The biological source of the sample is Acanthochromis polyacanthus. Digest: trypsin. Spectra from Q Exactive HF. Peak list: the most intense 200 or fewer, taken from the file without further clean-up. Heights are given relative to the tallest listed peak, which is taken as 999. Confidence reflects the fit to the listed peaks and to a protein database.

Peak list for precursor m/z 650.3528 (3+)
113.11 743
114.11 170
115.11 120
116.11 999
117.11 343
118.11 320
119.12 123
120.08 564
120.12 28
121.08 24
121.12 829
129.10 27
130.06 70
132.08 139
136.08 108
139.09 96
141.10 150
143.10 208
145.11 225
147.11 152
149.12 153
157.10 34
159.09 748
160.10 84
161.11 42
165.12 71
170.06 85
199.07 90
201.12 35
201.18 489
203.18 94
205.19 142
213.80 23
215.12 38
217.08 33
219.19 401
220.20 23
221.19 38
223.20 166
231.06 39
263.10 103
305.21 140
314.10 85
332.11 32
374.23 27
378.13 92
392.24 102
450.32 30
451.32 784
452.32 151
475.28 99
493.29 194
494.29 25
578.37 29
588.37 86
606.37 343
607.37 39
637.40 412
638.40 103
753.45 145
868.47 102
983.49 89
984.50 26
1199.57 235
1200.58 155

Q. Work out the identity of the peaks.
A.
y_1	451.32
y_2	637.40
b_1	392.24
b_2	493.29
b_3	606.37
b_4	753.45
b_5	868.47
b_6	983.49
b_8	1199.57
b_2-H2O	475.28
b_3-H2O	588.37
a_3	578.37
internal DT-H2O	199.07
internal DT	217.08
internal DD	231.06
internal FD	263.10
internal DDT-H2O	314.10
internal DDT	332.11
internal FDD	378.13
imm W	159.09
intact tag	305.21
tag reporter	113.11
tag reporter	114.11
tag reporter	115.11
tag reporter	116.11
tag reporter	117.11
tag reporter	118.11
tag reporter	119.12
tag reporter	120.12
tag reporter	121.12
imm W M+1	160.10
y_1 M+1	452.32
b_2 M+1	494.29
b_3 M+1	607.37
y_2 M+1	638.40
b_8 M+1	1200.58

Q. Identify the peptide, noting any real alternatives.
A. (+304.21)-STIFDDTDLWK(+304.21) 99%

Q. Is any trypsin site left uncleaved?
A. Missed sites: 0.